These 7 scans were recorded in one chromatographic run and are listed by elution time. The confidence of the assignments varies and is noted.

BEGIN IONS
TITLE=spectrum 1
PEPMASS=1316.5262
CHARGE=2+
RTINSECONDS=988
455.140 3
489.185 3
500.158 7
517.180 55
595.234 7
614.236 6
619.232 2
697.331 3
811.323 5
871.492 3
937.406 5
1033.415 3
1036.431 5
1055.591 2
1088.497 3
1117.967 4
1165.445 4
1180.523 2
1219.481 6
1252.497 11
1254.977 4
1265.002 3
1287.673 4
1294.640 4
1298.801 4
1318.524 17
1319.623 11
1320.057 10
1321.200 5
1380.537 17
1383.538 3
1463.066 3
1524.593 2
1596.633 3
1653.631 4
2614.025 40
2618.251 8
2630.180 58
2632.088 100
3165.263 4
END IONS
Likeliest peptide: QC(cam)NNPPPQN(deam)GGSPC(cam)SGPASETLDC(cam)S
Confidence: 0.85
Protein match: Complement component C8 beta chain (C8B, P07358) | Species: Homo sapiens | Residues the ladder does not order: Q1-N4, P6-G10, G11-S12, P13-S15, P17-A18, S19-E20, T21-S25
Fragment annotation:
595.234 → y5
811.323 → y7
1036.431 → y10
1380.537 → y13
1524.593 → y15
517.180 → b4
614.236 → b5
1252.497 → b12
1596.633 → b15
1653.631 → b16
500.158 → b4-NH3
1033.415 → b9-H2O
489.185 → a4

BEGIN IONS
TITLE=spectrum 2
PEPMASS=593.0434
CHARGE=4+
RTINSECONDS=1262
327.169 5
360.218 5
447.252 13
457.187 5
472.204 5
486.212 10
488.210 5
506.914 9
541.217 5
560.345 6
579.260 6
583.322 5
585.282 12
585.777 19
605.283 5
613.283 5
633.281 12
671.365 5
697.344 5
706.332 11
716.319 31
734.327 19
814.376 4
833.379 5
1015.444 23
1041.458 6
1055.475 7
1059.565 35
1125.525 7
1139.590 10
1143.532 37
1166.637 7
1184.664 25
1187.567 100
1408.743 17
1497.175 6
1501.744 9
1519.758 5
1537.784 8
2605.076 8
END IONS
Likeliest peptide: AHYGGFTVQNEAN(deam)KYQISVNK
Confidence: 0.60
Other possibilities: AHYGGFTVQNEANKYQ(deam)ISVNK 0.15; AHYGGFTVQN(deam)EANKYQISVNK 0.10
The fragments leave the site open.
Protein match: Fibrinogen beta chain (FGB, P02675) | Species: Homo sapiens
Fragment annotation for the leading candidate:
360.218 → y3
447.252 → y4
560.345 → y5
583.322 → y10++
486.212 → b5
633.281 → b6
734.327 → b7
833.379 → b8
506.914 → b14+++
671.365 → y6-NH3
1519.758 → y13-NH3
716.319 → b7-H2O
605.283 → a6
706.332 → a7

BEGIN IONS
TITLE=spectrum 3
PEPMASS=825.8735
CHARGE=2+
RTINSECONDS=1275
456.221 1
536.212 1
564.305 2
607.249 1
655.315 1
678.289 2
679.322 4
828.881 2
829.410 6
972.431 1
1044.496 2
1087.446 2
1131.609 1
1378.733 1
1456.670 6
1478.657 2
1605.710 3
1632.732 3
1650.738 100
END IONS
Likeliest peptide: (cam)-HPDEAAFFDTASTGK
Confidence: 0.25
Other possibilities: H(cam)PDEAAFFDTASTGK 0.15
The fragments leave the site open.
Fragment annotation for the leading candidate:
564.305 → y6
679.322 → y7
1044.496 → y10
1456.670 → y14
536.212 → b4
607.249 → b5
678.289 → b6
972.431 → b8
1087.446 → b9
1650.738 → parent

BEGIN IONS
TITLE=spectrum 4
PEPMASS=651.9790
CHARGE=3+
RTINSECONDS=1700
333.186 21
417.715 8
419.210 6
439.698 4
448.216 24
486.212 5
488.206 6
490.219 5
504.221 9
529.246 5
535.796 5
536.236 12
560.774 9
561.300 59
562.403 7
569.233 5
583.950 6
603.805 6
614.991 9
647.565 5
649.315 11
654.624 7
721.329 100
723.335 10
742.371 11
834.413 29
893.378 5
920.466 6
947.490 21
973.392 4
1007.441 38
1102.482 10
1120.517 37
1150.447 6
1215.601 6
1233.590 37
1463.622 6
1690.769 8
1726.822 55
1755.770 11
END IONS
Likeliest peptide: N(deam)LNEKDYELLC(cam)LDGTR
Confidence: 0.55
Other possibilities: NLN(deam)EKDYELLC(cam)LDGTR 0.30
The fragments leave the site open.
Protein match: Serotransferrin (TF, P02787) | Species: Homo sapiens
Fragment annotation for the leading candidate:
333.186 → y3
448.216 → y4
561.300 → y5
721.329 → y6
834.413 → y7
417.715 → y7++
947.490 → y8
439.698 → b7++
1007.441 → b8
504.221 → b8++
1120.517 → b9
1233.590 → b10
1215.601 → b10-H2O
536.236 → int(EKDY)

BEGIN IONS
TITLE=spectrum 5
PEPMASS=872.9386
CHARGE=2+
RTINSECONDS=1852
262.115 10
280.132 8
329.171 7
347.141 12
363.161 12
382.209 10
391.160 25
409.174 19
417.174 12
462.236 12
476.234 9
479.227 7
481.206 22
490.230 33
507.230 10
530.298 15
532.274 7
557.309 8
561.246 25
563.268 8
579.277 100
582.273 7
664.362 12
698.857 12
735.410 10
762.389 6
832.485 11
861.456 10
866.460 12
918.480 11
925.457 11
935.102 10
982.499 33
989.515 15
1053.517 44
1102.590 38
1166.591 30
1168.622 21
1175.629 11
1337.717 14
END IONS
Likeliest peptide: (cam)-SYTVAIAGYALAQM(ox)GR
Confidence: 0.40
Fragment annotation:
507.230 → y4
762.389 → y7
925.457 → y8
1053.517 → y10
1166.591 → y11
409.174 → b3
579.277 → b5
561.246 → y5-NH3
861.456 → y8-CH4SO
918.480 → y9-CH4SO
989.515 → y10-CH4SO
391.160 → b3-H2O
490.230 → b4-H2O
280.132 → a2
347.141 → int(AQM(ox))

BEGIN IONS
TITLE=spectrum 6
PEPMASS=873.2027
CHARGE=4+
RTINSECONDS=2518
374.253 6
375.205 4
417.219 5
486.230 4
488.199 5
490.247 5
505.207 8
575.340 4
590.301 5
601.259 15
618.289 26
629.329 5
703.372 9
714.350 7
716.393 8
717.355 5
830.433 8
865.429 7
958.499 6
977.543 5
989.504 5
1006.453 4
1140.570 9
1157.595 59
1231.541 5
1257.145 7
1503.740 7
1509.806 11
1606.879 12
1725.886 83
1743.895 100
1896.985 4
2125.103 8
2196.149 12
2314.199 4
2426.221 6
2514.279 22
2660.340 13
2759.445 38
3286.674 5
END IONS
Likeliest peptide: DQFNLIVFSTEATQWRPSLVPASAENVN(deam)KAR
Confidence: 0.60
Other possibilities: DQFNLIVFSTEATQWRPSLVPASAEN(deam)VNKAR 0.25
The fragments leave the site open.
Protein match: Inter-alpha-trypsin inhibitor heavy chain H4 (ITIH4, Q14624) | Species: Homo sapiens
Fragment annotation for the leading candidate:
374.253 → y3
989.504 → y9
1157.595 → y11
2125.103 → y19
2196.149 → y20
2426.221 → y22
1257.145 → y23++
2660.340 → y24
2759.445 → y25
505.207 → b4
618.289 → b5
830.433 → b7
1140.570 → y11-NH3
601.259 → b5-NH3
714.350 → b6-NH3
375.205 → int(FNL)

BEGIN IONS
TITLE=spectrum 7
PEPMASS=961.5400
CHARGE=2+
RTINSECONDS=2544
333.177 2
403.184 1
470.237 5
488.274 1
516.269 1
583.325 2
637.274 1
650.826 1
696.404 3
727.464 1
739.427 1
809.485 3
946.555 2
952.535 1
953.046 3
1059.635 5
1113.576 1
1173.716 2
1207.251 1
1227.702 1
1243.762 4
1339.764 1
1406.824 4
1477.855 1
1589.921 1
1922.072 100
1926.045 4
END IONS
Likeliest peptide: IETTAYALLHLLLHEGK
Confidence: 0.99
Residues the ladder does not order: I1-T4, A7-L8, E15-K17
Fragment annotation:
333.177 → y3
470.237 → y4
583.325 → y5
696.404 → y6
809.485 → y7
946.555 → y8
1059.635 → y9
1243.762 → y11
1406.824 → y12
1477.855 → y13
739.427 → y13++
516.269 → b5
1113.576 → b10
1339.764 → b12
1589.921 → b14
488.274 → a5
952.535 → parent-H2O++
953.046 → parent-NH3++
1922.072 → parent
403.184 → int(ETTA)

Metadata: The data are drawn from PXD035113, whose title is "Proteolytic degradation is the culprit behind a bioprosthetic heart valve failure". Sample: Homo sapiens. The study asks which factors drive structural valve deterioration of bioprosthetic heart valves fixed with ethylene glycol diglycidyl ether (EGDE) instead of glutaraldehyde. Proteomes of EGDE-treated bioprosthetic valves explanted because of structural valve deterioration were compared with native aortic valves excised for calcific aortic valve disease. Proteolysis was carried out with trypsin. Run on maXis.